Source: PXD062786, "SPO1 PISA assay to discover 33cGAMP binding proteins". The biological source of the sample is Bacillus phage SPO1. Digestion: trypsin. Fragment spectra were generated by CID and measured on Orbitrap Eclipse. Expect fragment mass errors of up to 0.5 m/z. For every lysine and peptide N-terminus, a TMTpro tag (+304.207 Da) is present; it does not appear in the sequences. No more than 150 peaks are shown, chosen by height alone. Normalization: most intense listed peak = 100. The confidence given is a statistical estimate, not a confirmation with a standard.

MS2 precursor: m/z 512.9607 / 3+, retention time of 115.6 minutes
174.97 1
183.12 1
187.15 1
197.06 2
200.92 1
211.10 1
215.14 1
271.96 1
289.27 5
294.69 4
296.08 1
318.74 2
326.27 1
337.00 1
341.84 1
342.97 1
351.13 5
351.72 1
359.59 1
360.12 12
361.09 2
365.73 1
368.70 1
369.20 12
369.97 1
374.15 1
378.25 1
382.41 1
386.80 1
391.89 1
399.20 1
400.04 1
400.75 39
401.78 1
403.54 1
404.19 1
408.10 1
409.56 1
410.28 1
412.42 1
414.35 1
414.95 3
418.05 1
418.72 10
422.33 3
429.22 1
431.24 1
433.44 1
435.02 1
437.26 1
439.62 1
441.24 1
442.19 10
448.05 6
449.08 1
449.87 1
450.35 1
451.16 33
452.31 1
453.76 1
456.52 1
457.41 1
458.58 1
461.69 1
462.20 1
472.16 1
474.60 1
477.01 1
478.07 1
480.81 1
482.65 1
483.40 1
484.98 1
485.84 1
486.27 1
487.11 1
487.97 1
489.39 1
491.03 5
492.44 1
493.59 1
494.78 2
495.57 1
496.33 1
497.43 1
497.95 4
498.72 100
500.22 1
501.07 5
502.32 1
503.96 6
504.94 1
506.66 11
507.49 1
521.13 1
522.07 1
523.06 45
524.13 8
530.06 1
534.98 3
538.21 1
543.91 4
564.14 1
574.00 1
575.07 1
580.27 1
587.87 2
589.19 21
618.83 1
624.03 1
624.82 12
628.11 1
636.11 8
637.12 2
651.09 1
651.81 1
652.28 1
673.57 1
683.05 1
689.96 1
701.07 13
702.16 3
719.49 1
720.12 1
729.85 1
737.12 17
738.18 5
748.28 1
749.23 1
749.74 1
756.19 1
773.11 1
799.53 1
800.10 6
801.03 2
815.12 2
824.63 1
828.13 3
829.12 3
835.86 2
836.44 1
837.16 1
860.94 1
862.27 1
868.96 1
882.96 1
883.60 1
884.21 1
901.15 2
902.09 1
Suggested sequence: GEPLVTLYANR (confident)
Chemical formula: C63[13C]7H114N16[15N]2O20
Calculated mass: 1535.8632 Da
Explained intensity: 73%
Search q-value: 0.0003
Neutral mass: 1535.860 Da
Labelled peaks: 318.74 y(5)²⁺, 360.12 y(3), 361.09 y(3)+i, 369.20 y(6)²⁺, 400.75 b(5)²⁺, 418.72 y(7)²⁺, 442.19 b(6)-H2O²⁺, 451.16 b(6)²⁺, 491.03 b(2), 498.72 b(7)-H2O²⁺, 506.66 p-H2O³⁺, 523.06 y(4), 524.13 y(4)+i, 589.19 b(8)²⁺, 624.82 b(9)²⁺, 636.11 y(5), 637.12 y(5)+i, 701.07 b(4), 702.16 b(4)+i, 737.12 y(6), 738.18 y(6)+i, 800.10 b(5), 801.03 b(5)+i, 901.15 b(6), 902.09 b(6)+i